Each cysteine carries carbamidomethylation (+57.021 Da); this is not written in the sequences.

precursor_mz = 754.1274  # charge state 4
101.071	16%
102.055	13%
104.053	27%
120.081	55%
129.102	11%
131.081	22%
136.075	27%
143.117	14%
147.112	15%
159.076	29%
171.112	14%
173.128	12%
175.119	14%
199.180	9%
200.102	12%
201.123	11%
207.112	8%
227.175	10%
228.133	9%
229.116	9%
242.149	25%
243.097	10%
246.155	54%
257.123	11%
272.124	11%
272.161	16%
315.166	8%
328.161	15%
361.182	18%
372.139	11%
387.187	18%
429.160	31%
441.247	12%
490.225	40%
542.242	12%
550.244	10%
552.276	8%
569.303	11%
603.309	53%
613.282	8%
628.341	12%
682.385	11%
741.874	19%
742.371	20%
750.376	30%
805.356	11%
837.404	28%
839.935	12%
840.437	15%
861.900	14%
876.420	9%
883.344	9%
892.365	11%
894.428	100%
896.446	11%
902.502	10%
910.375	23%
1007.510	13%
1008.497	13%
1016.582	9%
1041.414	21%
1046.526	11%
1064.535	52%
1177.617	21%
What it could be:
* SAIDYSDSAMLQAQQLLLGLGSFLEDAR selected as M+1: very likely
Matched intensity: 74%
Cleavages seen: 17 of 27
Taxon: Homo sapiens
Measured neutral mass: 3012.480 Da (M+1 peak)
Residues whose order the peaks leave open: S1-A2, S6-A9, L11-L17
Peak identities: 894.428 [y8], 120.081 [imm F], 246.155 [y2], 603.309 [y5], 1064.535 [y10], 490.225 [y4], 750.376 [y6], 159.076 [b2], 837.404 [y7], 136.075 [imm Y], 104.053 [imm M], 242.149 [internal LQ], 910.375 [b9], 131.081 [a2], 1177.617 [y11], 1041.414 [b10], 361.182 [y3], 387.187 [b4], 272.161 [b3], 101.071 [imm Q], 328.161 [internal QAQ], 143.117 [internal LG-CO], 171.112 [internal LG], 175.119 [y1], 102.055 [imm E], 1007.510 [y9], 441.247 [internal LQAQ], 200.102 [internal QA], 892.365 [b9-H2O], 257.123 [internal QQ], 201.123 [internal ID-CO], 1046.526 [y10-H2O], 550.244 [b5], 227.175 [internal LL], 228.133 [internal GLG], 199.180 [internal LL-CO], 229.116 [internal ID], 876.420 [y8-H2O], 315.166 [internal GLGS]

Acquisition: Organism(s): Homo sapiens. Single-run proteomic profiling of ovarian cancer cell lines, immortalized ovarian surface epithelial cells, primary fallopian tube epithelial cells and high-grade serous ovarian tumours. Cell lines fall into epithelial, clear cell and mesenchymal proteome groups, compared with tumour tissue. Sample details: material: cell line; strain: 59M. For digestion, trypsin was used. Which fragmentation method? HCD.